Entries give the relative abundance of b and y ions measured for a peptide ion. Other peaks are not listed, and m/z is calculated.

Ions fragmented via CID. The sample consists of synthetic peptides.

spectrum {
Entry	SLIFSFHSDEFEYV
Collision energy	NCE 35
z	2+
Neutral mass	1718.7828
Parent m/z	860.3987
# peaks
281.150 [14][y2+]  314.207 [3][b3+]  410.192 [5][y3+]
460.237 [4][b8++]  461.276 [3][b4+]  513.214 [10][y8++]
517.751 [3][b9++]  548.308 [1][b5+]  557.261 [4][y4+]
582.272 [1][b10++]  630.264 [23][y10++]  686.303 [14][y5+]
695.376 [2][b6+]  703.799 [4][y11++]  720.328 [28][b12++]
760.341 [8][y12++]  801.330 [16][y6+]  801.859 [100][b13++]
832.435 [30][b7+]  919.467 [2][b8+]  1025.421 [2][y8+]
1034.494 [1][b9+]  1163.537 [14][b10+]  1172.490 [2][y9+]
1259.521 [3][y10+]  1310.605 [23][b11+]  1439.648 [53][b12+]
1602.711 [1][b13+]
}

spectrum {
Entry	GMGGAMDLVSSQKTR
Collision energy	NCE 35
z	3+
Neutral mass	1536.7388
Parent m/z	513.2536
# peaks
175.119 [3][y1+]  189.069 [86][b2+]  202.634 [1][y3++]
246.091 [15][b3+]  276.167 [4][y2+]  303.112 [7][b4+]
310.180 [8][y5++]  353.696 [12][y6++]  374.149 [25][b5+]
403.230 [10][y7++]  404.262 [3][y3+]  459.772 [12][y8++]
505.190 [27][b6+]  517.285 [8][y9++]  532.320 [2][y4+]
582.806 [100][y10++]  618.324 [45][y11++]  619.352 [32][y5+]
620.217 [4][b7+]  631.797 [4][b13++]  646.835 [72][y12++]
682.321 [3][b14++]  706.384 [7][y6+]  733.301 [2][b8+]
740.866 [2][y14++]  805.453 [2][y7+]  832.369 [2][b9+]
918.537 [1][y8+]  919.401 [2][b10+]  1006.433 [1][b11+]
1033.564 [1][y9+]  1134.492 [1][b12+]  1235.641 [1][y11+]
1262.587 [1][b13+]
}

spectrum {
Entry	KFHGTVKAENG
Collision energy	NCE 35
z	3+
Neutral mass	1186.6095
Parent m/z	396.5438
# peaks
190.082 [8][y2+]  207.118 [10][b3++]  235.629 [19][b4++]
276.171 [6][b2+]  286.153 [26][b5++]  309.166 [11][y6++]
319.125 [65][y3+]  335.687 [22][b6++]  413.230 [17][b3+]
435.253 [10][b8++]  470.251 [6][b4+]  499.775 [100][b9++]
518.257 [21][y5+]  530.265 [39][y10++]  556.796 [38][b10++]
571.299 [5][b5+]  617.325 [23][y6+]  670.367 [2][b6+]
718.373 [1][y7+]  775.394 [3][y8+]  798.462 [1][b7+]
}

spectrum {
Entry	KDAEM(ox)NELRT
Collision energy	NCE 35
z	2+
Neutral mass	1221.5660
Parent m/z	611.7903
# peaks
244.129 [14][b2+]  276.167 [13][y2+]  296.126 [1][b5++]
315.166 [8][b3+]  316.672 [2][y5++]  353.147 [4][b6++]
389.251 [92][y3+]  390.189 [13][y6++]  417.669 [4][b7++]
444.209 [22][b4+]  474.211 [4][b8++]  490.229 [12][y8++]
518.293 [29][y4+]  547.743 [31][y9++]  552.261 [100][b9++]
591.244 [86][b5+]  632.336 [24][y5+]  705.287 [7][b6+]
779.372 [41][y6+]  834.330 [64][b7+]  908.414 [15][y7+]
947.414 [14][b8+]  979.451 [44][y8+]  1094.478 [81][y9+]
1103.515 [2][b9+]
}

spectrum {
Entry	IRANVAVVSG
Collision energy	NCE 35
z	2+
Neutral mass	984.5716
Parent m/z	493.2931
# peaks
163.071 [9][y2+]  262.140 [11][y3+]  270.192 [5][b2+]
277.674 [1][b5++]  313.193 [1][b6++]  341.230 [1][b3+]
361.208 [5][y4+]  362.727 [11][b7++]  412.261 [63][b8++]
432.245 [5][y5+]  455.272 [13][b4+]  455.777 [100][b9++]
531.314 [2][y6+]  554.341 [4][b5+]  625.378 [7][b6+]
645.357 [1][y7+]  716.394 [4][y8+]  724.446 [56][b7+]
823.515 [39][b8+]  872.495 [1][y9+]  910.547 [1][b9+]
}

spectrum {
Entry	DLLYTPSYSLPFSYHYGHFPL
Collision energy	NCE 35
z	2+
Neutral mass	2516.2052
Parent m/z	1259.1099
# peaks
376.223 [2][y3+]  505.266 [8][b4+]  513.282 [2][y4+]
570.303 [4][y5+]  606.313 [12][b5+]  634.298 [1][y10++]
682.825 [1][y11++]  703.366 [1][b6+]  733.367 [6][y6+]
739.367 [1][y12++]  790.398 [2][b7+]  864.414 [4][y14++]
870.426 [15][y7+]  907.930 [3][y15++]  953.461 [5][b8+]
1006.981 [10][y17++]  1033.489 [9][y8+]  1040.494 [6][b9+]
1088.512 [6][y18++]  1120.521 [13][y9+]  1153.578 [7][b10+]
1193.563 [6][b20++]  1201.596 [1][y20++]  1250.630 [2][b11+]
1267.589 [2][y10+]  1364.642 [100][y11+]  1397.699 [1][b12+]
1477.726 [13][y12+]  1484.731 [1][b13+]  1564.758 [20][y13+]
1647.794 [1][b14+]  1727.822 [4][y14+]  1784.853 [5][b15+]
1814.854 [3][y15+]  1911.906 [30][y16+]  1947.916 [3][b16+]
}

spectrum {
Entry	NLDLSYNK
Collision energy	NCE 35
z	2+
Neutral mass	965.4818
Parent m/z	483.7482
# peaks
147.113 [1][y1+]  228.134 [31][b2+]  256.129 [1][y4++]
261.156 [2][y2+]  343.161 [8][b3+]  370.185 [1][y6++]
424.219 [4][y3+]  426.727 [4][y7++]  456.245 [8][b4+]
511.251 [16][y4+]  543.277 [2][b5+]  624.335 [17][y5+]
706.341 [1][b6+]  739.362 [100][y6+]  820.384 [1][b7+]
852.446 [1][y7+]
}

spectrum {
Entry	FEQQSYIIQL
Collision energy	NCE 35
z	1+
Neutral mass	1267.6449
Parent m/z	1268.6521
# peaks
405.177 [6][b3+]  486.329 [1][y4+]  533.235 [9][b4+]
620.267 [6][b5+]  649.392 [4][y5+]  736.424 [2][y6+]
783.331 [20][b6+]  864.483 [6][y7+]  896.415 [69][b7+]
992.541 [29][y8+]  1009.499 [100][b8+]  1121.584 [2][y9+]
1137.557 [72][b9+]
}

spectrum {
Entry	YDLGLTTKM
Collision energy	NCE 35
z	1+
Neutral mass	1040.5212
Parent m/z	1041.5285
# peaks
379.201 [5][y3+]  392.182 [2][b3+]  449.203 [4][b4+]
480.249 [16][y4+]  562.287 [10][b5+]  593.333 [5][y5+]
650.354 [12][y6+]  663.335 [12][b6+]  763.438 [100][y7+]
764.383 [19][b7+]  878.465 [2][y8+]  892.477 [16][b8+]
}

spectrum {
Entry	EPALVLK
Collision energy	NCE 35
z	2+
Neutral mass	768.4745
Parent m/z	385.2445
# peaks
147.113 [8][y1+]  227.103 [1][b2+]  260.197 [100][y2+]
272.197 [3][y5++]  298.140 [1][b3+]  359.265 [89][y3+]
411.224 [1][b4+]  472.349 [7][y4+]  510.292 [2][b5+]
543.386 [10][y5+]  623.376 [1][b6+]  640.439 [1][y6+]
}

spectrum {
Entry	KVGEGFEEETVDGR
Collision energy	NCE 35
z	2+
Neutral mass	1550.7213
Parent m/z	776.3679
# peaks
228.171 [2][b2+]  232.140 [38][y2+]  285.192 [1][b3+]
347.167 [11][y3+]  374.187 [1][b7++]  403.188 [1][y7++]
414.235 [10][b4+]  446.236 [7][y4+]  471.256 [3][b5+]
503.230 [1][b9++]  541.243 [1][y9++]  547.283 [31][y5+]
553.754 [1][b10++]  569.754 [1][y10++]  603.288 [1][b11++]
618.325 [10][b6+]  634.276 [1][y11++]  662.786 [4][y12++]
676.326 [27][y6+]  689.312 [1][b13++]  712.320 [34][y13++]
747.367 [15][b7+]  805.369 [43][y7+]  876.410 [12][b8+]
934.411 [44][y8+]  1005.452 [16][b9+]  1081.480 [24][y9+]
1106.500 [5][b10+]  1138.501 [81][y10+]  1205.568 [11][b11+]
1267.544 [10][y11+]  1320.595 [100][b12+]  1324.565 [94][y12+]
1377.617 [2][b13+]  1423.634 [31][y13+]
}

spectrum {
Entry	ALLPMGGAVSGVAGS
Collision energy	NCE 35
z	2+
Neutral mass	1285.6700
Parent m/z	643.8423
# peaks
185.128 [4][b2+]  234.108 [3][y3+]  298.213 [31][b3+]
333.177 [1][y4+]  390.198 [5][y5+]  395.265 [2][b4+]
477.230 [18][y6+]  526.306 [22][b5+]  576.299 [22][y7+]
583.327 [6][b6+]  647.336 [1][y8+]  704.357 [5][y9+]
711.386 [19][b8+]  761.379 [15][y10+]  810.454 [27][b9+]
892.419 [2][y11+]  897.486 [11][b10+]  954.508 [2][b11+]
989.472 [100][y12+]  1053.576 [34][b12+]  1102.556 [1][y13+]
1124.613 [11][b13+]  1181.635 [2][b14+]
}